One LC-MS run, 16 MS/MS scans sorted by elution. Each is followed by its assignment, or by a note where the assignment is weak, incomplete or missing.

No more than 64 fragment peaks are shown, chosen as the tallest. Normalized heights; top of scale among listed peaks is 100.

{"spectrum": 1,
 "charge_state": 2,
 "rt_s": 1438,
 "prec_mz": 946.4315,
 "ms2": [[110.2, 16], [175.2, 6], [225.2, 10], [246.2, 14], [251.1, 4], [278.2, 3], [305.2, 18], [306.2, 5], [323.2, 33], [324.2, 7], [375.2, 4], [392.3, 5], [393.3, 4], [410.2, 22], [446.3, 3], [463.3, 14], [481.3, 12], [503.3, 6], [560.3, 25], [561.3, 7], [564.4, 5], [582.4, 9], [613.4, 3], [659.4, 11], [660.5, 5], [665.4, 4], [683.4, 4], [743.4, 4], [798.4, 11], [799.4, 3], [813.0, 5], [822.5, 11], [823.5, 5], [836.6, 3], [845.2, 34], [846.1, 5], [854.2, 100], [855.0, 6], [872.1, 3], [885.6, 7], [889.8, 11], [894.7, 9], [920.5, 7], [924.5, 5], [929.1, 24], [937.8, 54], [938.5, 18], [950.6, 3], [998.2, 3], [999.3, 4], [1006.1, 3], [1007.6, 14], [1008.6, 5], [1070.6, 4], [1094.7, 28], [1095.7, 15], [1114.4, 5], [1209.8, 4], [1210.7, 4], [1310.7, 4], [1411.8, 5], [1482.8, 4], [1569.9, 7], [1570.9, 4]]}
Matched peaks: none
Rank 1: unidentified
Precursor neutral mass: 1890.848 Da

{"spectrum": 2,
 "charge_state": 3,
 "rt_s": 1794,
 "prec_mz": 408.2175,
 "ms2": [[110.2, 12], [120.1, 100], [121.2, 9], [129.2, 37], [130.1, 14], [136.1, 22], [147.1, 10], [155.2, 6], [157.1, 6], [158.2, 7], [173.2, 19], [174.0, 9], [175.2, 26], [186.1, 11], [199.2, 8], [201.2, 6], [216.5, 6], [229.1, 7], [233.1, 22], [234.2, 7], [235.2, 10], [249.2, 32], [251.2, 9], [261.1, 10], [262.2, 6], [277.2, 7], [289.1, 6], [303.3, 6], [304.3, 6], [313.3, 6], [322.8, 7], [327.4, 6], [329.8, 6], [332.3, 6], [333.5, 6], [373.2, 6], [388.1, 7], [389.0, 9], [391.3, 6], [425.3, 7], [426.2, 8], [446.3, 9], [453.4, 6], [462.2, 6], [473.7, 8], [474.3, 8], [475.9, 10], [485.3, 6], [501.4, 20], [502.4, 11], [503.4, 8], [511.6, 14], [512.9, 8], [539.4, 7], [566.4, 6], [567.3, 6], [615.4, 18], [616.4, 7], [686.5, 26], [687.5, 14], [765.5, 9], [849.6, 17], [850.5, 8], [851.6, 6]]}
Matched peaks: none
Rank 1: unassigned
Precursor neutral mass: 1221.631 Da

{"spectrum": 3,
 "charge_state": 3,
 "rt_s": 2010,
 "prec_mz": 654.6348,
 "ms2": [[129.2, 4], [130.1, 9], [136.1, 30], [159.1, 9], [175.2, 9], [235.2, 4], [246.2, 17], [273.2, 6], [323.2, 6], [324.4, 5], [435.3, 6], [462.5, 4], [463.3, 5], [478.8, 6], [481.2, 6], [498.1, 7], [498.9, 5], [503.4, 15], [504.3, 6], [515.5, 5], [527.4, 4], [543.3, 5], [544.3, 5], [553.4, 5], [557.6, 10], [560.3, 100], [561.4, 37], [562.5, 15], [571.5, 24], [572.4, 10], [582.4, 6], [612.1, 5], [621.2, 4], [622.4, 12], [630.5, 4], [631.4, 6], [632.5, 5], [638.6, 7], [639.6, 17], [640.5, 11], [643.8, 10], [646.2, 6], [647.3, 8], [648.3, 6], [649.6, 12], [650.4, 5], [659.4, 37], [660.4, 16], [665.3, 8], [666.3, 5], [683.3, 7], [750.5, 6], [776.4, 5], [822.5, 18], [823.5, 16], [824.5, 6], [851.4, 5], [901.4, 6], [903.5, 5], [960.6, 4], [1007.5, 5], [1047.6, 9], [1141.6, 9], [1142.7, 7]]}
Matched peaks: none
Rank 1: unknown
Precursor neutral mass: 1960.883 Da

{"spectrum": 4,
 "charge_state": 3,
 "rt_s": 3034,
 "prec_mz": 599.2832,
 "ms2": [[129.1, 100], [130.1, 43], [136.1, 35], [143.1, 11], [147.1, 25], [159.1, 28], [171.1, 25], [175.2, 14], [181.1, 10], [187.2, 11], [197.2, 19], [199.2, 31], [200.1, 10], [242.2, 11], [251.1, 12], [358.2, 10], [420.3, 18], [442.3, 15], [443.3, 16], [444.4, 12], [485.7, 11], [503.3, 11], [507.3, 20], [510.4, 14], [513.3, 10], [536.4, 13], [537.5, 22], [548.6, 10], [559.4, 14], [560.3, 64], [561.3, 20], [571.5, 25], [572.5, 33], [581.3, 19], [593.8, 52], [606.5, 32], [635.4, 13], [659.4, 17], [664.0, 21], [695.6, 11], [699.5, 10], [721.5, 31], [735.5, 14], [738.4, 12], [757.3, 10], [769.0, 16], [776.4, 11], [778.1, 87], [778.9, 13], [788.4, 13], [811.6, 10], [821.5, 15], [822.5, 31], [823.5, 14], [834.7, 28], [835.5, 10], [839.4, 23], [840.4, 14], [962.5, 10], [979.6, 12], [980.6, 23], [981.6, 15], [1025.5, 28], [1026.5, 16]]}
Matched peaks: 147.1 (y1), 507.3 (y5), 635.4 (y6), 738.4 (y7), 839.4 (y8), 420.3 (y8 2+), 1025.5 (y10), 513.3 (y10 2+), 606.5 (y11 2+), 664.0 (y12 2+), 721.5 (y13 2+), 778.1 (y14 2+), 834.7 (y15 2+), 242.2 (b2), 581.3 (b10 2+), 129.1 (y1-H2O), 572.5 (b10-H2O 2+), 159.1 (imm. W), 840.4 (y8 iso1), 1026.5 (y10 iso1)
Rank 1: KILDDWGETCKGCAEK, probability 0.90
Organism: Homo sapiens; Precursor neutral mass: 1794.828 Da

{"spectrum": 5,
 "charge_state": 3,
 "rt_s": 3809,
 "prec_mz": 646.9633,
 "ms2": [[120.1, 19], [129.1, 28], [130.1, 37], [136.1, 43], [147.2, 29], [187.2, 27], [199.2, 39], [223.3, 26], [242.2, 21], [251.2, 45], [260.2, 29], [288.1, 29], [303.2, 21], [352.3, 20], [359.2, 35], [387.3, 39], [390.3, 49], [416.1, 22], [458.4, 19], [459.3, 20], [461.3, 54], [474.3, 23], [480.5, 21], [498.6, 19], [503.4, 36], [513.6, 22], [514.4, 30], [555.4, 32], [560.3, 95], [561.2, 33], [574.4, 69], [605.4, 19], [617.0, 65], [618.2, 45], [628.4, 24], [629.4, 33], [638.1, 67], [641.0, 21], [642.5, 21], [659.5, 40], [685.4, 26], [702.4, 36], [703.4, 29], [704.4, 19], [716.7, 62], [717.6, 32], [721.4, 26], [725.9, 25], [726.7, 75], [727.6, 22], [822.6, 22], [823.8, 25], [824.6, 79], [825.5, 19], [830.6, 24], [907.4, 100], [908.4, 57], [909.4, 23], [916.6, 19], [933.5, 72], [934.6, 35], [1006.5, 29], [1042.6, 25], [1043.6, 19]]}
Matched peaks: 147.2 (y1), 390.3 (y4), 461.3 (y5), 574.4 (y6), 702.4 (y7), 830.6 (y8), 933.5 (y9), 260.2 (b4 2+), 721.4 (b6), 907.4 (b8), 1006.5 (b9), 555.4 (b10 2+), 685.4 (y7-NH3), 458.4 (y9-H2O 2+), 129.1 (y1-H2O or b2 2+), 641.0 (precursor-H2O 3+), 908.4 (b8 iso1), 934.6 (y9 iso1)
Rank 1: KQM[+15.9949]DVCADVCQQIAGGEK, probability 0.90
Precursor neutral mass: 1937.868 Da

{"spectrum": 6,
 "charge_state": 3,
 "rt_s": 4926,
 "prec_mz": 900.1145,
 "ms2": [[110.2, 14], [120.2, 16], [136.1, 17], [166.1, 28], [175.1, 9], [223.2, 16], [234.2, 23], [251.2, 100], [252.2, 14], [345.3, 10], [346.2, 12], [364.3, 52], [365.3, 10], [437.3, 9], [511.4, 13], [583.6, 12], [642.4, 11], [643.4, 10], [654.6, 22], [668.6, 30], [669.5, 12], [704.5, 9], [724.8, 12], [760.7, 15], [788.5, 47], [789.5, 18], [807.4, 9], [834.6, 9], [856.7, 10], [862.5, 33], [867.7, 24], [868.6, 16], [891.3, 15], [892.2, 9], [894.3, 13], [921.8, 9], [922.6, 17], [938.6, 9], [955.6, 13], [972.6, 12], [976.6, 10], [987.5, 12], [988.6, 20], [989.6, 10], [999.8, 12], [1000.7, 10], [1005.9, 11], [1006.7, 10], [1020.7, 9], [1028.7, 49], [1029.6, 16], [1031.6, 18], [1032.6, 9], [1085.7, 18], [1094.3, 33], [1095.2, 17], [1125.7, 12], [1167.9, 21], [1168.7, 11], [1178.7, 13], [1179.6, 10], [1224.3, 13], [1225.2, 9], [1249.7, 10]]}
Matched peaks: none
Rank 1: unassigned
Precursor neutral mass: 2697.322 Da

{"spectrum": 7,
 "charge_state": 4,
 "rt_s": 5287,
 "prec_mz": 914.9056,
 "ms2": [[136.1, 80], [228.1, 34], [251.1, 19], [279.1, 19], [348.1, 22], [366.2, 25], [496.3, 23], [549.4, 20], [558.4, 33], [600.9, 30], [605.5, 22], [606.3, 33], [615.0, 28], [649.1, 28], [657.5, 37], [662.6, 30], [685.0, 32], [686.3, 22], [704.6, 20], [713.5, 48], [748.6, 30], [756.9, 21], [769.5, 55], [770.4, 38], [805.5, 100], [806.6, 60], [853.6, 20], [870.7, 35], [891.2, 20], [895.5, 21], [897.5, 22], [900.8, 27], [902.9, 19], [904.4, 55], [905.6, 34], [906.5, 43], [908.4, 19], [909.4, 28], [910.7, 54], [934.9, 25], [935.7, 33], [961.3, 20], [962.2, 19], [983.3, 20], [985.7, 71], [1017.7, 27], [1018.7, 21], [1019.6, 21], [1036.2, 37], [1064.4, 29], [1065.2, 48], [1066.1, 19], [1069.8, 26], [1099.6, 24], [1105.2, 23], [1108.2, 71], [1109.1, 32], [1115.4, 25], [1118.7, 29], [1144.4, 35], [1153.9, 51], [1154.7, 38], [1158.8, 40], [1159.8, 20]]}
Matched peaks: none
Rank 1: no reliable match
Precursor neutral mass: 3655.593 Da

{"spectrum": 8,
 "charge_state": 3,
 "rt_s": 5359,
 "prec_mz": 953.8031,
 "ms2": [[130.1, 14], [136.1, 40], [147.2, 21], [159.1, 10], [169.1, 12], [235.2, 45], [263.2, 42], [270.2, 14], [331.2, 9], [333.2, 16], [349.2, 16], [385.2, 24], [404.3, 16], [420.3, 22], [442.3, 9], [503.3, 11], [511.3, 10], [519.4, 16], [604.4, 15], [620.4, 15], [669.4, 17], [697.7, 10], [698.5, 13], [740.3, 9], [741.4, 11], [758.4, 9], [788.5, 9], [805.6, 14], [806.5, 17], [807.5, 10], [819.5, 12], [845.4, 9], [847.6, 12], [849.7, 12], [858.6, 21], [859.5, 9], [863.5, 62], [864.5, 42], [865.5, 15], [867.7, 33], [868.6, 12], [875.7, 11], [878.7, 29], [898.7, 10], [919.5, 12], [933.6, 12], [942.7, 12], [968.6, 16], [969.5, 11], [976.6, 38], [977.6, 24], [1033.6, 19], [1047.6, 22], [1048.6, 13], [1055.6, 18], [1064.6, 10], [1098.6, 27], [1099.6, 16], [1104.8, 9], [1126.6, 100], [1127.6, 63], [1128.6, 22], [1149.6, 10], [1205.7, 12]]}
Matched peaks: none
Rank 1: no reliable match
Precursor neutral mass: 2858.387 Da

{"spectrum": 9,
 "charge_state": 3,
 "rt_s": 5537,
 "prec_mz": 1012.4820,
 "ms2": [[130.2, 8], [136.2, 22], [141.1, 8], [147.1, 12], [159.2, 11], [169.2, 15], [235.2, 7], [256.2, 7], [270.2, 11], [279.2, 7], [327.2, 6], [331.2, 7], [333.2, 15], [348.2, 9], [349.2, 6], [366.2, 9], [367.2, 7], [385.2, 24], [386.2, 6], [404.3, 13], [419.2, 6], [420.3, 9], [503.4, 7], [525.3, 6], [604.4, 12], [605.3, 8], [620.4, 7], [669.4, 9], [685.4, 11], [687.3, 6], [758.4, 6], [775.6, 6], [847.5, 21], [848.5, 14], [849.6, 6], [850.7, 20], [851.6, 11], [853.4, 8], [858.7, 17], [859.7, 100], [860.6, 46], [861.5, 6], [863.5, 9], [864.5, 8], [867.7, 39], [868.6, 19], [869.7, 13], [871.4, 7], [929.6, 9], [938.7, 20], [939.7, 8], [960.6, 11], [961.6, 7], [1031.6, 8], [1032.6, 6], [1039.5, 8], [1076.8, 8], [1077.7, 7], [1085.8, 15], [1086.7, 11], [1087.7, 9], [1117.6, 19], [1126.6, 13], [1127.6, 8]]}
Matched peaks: none
Rank 1: not identified
Precursor neutral mass: 3034.424 Da

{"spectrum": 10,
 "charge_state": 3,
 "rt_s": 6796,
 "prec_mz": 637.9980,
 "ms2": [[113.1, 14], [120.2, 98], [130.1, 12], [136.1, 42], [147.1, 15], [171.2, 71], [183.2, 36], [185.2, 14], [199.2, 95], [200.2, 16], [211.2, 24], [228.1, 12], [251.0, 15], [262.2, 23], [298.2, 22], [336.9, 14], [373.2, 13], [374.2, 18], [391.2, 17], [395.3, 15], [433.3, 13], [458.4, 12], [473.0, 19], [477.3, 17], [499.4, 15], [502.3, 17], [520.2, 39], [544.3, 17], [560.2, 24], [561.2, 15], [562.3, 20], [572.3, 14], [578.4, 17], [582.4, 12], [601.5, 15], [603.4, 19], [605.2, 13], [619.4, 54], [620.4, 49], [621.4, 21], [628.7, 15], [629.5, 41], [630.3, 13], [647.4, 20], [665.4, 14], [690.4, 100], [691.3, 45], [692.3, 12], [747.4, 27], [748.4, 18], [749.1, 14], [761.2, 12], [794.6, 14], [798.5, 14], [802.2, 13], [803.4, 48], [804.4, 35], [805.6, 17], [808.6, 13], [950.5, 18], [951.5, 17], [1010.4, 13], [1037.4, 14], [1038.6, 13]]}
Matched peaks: 147.1 (y1), 262.2 (y2), 391.2 (y3), 520.2 (y4), 619.4 (y5), 690.4 (y6), 803.4 (y7), 950.5 (y8), 199.2 (b2), 298.2 (b3), 395.3 (b4), 647.4 (b12 2+), 130.1 (y1-NH3), 373.2 (y3-H2O), 374.2 (y3-NH3), 473.0 (b9-H2O 2+), 171.2 (a2), 120.2 (imm. F), 136.1 (imm. Y), 691.3 (y6 iso1)
Rank 1: VVVPIYCTSFLAVEEDK, probability 0.90
Organism: Homo sapiens; Precursor neutral mass: 1910.972 Da

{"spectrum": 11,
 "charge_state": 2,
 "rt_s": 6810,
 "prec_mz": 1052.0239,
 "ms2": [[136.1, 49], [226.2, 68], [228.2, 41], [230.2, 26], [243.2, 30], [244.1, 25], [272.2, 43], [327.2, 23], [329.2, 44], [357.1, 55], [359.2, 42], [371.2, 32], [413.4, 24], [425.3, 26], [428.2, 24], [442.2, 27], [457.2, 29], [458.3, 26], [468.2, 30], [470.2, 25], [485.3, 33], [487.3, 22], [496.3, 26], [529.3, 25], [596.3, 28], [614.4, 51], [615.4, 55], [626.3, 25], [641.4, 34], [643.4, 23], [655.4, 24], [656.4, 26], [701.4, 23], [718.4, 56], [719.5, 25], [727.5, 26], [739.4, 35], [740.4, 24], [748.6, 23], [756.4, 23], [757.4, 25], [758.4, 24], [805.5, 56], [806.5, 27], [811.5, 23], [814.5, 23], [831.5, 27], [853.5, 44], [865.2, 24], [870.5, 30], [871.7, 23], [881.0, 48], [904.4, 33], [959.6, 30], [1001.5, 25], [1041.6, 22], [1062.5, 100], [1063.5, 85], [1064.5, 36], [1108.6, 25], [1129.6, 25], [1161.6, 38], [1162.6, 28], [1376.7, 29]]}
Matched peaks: 272.2 (y2), 359.2 (y3), 487.3 (y4), 615.4 (y5), 718.4 (y6), 831.5 (y7), 959.6 (y8), 1062.5 (y9), 1161.6 (y10), 1376.7 (y12), 357.1 (b4), 485.3 (b5), 614.4 (b6), 727.5 (b7), 814.5 (b8), 1041.6 (b10), 470.2 (y4-NH3), 701.4 (y6-NH3), 226.2 (b3-H2O), 468.2 (b5-NH3), 596.3 (b6-H2O), 457.2 (a5), 719.5 (y6 iso1), 1063.5 (y9 iso1), 1162.6 (y10 iso1)
Rank 1: ATALQEISQVCQLCQQSPR, probability 0.90
Organism: Homo sapiens; Precursor neutral mass: 2102.033 Da

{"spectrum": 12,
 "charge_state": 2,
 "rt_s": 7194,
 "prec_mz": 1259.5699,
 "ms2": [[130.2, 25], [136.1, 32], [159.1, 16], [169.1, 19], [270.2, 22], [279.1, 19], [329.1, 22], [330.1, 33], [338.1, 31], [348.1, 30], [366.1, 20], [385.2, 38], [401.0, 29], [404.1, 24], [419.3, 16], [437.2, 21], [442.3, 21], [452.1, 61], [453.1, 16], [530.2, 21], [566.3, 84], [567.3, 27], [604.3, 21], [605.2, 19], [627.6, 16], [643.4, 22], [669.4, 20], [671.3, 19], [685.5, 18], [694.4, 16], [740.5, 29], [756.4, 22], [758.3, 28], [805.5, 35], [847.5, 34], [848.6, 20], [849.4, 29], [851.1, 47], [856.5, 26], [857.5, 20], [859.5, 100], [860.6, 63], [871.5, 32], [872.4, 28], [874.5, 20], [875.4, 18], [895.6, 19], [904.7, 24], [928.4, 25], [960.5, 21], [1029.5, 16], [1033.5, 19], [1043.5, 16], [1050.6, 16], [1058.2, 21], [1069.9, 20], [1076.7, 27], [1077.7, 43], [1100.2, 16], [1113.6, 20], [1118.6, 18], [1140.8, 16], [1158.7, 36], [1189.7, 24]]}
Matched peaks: none
Rank 1: not identified
Precursor neutral mass: 2517.125 Da

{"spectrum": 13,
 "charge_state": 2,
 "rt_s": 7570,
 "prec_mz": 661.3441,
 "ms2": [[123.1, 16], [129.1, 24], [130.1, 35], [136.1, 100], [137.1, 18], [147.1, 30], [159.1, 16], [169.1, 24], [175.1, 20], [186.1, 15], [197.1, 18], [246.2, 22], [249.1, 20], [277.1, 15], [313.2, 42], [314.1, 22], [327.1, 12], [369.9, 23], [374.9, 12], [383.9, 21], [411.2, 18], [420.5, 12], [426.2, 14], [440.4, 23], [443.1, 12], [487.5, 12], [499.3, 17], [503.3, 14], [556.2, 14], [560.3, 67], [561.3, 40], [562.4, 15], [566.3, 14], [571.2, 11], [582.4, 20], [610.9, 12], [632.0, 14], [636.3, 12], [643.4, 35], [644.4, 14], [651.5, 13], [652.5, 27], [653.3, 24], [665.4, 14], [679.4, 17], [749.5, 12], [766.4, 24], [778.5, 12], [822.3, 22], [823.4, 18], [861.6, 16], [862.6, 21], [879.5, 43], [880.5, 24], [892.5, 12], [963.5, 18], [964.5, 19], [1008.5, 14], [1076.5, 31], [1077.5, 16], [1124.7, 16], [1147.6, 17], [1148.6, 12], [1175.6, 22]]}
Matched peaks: 175.1 (y1), 679.4 (y6), 766.4 (y7), 383.9 (y7 2+), 879.5 (y8), 440.4 (y8 2+), 1008.5 (y9), 443.1 (b4), 556.2 (b5), 643.4 (b6), 1147.6 (b11), 652.5 (precursor-H2O 2+), 644.4 (b6 iso1), 880.5 (y8 iso1), 1148.6 (b11 iso1)
Rank 1: VTLELSNGSM[+15.9949]VR, probability 0.50
Precursor neutral mass: 1320.674 Da

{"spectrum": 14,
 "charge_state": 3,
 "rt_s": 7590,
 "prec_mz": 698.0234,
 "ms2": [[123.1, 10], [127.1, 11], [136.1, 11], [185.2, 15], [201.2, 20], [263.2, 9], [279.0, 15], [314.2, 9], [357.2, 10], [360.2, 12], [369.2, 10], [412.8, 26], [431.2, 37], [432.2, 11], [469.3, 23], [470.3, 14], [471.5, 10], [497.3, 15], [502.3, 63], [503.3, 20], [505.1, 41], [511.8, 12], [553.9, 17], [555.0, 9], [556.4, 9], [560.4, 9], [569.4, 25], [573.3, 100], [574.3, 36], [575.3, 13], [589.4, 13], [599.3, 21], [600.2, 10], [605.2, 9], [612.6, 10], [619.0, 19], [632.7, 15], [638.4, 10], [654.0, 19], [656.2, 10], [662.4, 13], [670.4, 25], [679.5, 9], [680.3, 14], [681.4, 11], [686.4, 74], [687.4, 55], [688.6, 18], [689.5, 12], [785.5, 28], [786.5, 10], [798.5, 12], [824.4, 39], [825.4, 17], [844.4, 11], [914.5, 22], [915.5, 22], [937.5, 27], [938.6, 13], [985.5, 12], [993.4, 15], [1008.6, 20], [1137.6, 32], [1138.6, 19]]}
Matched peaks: none
Rank 1: not identified
Precursor neutral mass: 2091.048 Da

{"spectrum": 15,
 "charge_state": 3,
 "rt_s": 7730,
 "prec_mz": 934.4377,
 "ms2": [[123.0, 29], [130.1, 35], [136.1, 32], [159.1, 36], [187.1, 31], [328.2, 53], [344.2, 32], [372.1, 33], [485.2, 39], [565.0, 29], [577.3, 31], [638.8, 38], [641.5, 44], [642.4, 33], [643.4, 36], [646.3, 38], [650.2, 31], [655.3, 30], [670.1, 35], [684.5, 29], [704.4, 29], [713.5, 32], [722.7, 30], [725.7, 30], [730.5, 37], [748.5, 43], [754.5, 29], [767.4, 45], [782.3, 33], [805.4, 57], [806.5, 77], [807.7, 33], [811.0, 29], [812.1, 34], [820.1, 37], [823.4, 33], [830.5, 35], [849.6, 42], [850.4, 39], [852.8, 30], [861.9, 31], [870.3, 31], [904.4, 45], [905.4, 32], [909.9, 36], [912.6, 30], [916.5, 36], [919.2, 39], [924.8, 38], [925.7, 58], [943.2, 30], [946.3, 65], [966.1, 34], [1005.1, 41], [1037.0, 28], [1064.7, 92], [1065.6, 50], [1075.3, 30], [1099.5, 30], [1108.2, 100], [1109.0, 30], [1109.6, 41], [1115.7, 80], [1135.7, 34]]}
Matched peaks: none
Rank 1: none found
Precursor neutral mass: 2800.291 Da

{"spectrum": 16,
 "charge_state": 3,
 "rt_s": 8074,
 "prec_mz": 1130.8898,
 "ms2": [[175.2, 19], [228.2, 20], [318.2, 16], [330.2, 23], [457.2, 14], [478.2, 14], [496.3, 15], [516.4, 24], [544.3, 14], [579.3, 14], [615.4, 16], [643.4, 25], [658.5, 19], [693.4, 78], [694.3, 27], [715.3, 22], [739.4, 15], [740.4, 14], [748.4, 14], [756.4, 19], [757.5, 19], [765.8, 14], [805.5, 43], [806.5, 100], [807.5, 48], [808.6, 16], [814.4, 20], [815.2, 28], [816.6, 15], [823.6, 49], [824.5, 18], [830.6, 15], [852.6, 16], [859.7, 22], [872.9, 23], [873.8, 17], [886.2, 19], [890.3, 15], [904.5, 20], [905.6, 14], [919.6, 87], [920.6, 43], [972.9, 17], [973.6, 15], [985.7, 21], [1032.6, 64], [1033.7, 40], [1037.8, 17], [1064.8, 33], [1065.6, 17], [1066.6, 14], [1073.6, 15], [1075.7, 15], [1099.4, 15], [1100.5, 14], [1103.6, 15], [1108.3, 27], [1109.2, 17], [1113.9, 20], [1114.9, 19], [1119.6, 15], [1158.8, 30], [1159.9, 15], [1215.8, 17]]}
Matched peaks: 175.2 (y1), 478.2 (y4), 579.3 (y5), 693.4 (y6), 806.5 (y7), 919.6 (y8), 1032.6 (y9), 318.2 (b3), 544.3 (b5), 823.6 (b15 2+), 872.9 (b16 2+), 1037.8 (b19 2+), 694.3 (y6 iso1), 807.5 (y7 iso1), 920.6 (y8 iso1), 1033.7 (y9 iso1)
Rank 1: MADLLDATHGYQLTDVAEEADVLLLNTCSIR, probability 0.90
Precursor neutral mass: 3389.648 Da

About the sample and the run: The protein sample was treated with trypsin for digestion. Measured on Orbitrap Fusion (HCD). Expect fragment mass errors of up to 0.5 m/z.